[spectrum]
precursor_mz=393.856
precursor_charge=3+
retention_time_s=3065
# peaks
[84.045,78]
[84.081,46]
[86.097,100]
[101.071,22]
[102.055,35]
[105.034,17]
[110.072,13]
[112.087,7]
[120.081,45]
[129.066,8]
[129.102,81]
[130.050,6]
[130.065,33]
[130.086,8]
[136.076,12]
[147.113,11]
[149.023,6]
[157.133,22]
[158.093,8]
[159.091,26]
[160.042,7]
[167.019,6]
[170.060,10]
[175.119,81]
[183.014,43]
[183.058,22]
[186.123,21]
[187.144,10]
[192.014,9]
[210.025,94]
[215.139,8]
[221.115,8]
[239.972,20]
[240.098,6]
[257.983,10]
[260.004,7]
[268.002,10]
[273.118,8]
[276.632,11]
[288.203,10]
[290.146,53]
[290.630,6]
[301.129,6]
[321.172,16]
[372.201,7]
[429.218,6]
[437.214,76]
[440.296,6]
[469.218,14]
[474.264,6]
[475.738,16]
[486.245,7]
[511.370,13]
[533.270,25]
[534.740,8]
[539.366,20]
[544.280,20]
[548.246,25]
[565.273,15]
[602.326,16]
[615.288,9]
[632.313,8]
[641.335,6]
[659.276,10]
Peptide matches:
1) GKWNEQFDR [very strong, 99%]
Mods: none; Elemental formula: C52H74N16O16; Monoisotopic mass: 1178.5469 Da; Bond coverage: 7 of 8; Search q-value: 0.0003; Protein's organism: Homo sapiens; Measured neutral mass: 1178.546 Da
Fragment assignments: 84.045 (immonium E-18), 84.081 (immonium K-17), 101.071 (immonium Q), 102.055 (immonium E), 112.087 (immonium R-17), 120.081 (immonium F), 158.093 (y1-17), 159.091 (immonium W), 175.119 (y1), 186.123 (b2), 273.118 (y2-17), 290.146 (y2), 372.201 (b3), 437.214 (y3), 469.218 (b4-17), 486.245 (b4), 548.246 (y4-17), 565.273 (y4), 615.288 (b5)

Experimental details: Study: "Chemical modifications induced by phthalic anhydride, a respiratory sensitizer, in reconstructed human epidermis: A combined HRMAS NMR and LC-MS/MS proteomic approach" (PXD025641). Species: Homo sapiens. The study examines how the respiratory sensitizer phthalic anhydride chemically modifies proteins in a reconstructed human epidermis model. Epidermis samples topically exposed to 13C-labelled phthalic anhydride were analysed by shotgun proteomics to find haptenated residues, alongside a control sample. Sample conditions: material: reconstructed human epidermis. Digested with trypsin. Data were collected on Q Exactive HF.